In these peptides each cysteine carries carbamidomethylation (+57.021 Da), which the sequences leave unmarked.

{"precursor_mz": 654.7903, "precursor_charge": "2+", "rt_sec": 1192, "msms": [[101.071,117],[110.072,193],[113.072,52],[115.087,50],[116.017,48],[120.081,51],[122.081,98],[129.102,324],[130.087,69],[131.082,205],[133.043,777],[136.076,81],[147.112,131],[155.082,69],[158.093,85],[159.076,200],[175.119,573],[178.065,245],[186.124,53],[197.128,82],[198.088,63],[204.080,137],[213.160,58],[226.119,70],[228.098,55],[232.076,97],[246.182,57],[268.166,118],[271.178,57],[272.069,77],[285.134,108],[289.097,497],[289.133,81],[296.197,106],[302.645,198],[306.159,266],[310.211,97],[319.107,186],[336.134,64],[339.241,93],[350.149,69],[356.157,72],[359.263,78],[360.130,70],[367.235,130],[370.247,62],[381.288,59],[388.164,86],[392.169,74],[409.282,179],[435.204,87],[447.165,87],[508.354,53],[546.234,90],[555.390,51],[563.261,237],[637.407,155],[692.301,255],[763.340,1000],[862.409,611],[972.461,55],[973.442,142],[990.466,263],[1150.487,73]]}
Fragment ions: 175.119 = y1 +R, 306.159 = y2 +M, 435.204 = y3 +E, 563.261 = y4 +Q, 692.301 = y5 +E, 763.340 = y6 +A, 862.409 = y7 +V, 990.466 = y8 +Q, 1150.487 = y9 +C, 159.076 = b2 +SA, 319.107 = b3 +C, 447.165 = b4 +Q, 546.234 = b5 +V, 158.093 = y1-NH3, 289.133 = y2-NH3, 972.461 = y8-H2O, 973.442 = y8-NH3, 131.082 = a2, 204.080 = int AC-CO, 232.076 = int AC, 289.097 = int CQ, 388.164 = int CQV, 101.071 = immonium Q, 133.043 = immonium C(cam)
Top hit: SACQVAEQEMR, confident, 99%
Mods: only the fixed ones | Chemical formula: C50H85N17O20S2 | Monoisotopic mass: 1307.5598 Da | Precursor error: +4.8 ppm | Bond coverage: 9 of 10 | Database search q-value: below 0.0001 | Organism: Echinococcus multilocularis | Stretches of unproven order: S1-A2

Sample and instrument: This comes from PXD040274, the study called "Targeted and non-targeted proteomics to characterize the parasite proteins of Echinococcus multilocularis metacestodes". Material from Echinococcus multilocularis was analysed. For digestion, trypsin was used. The experiment used HCD for fragmentation.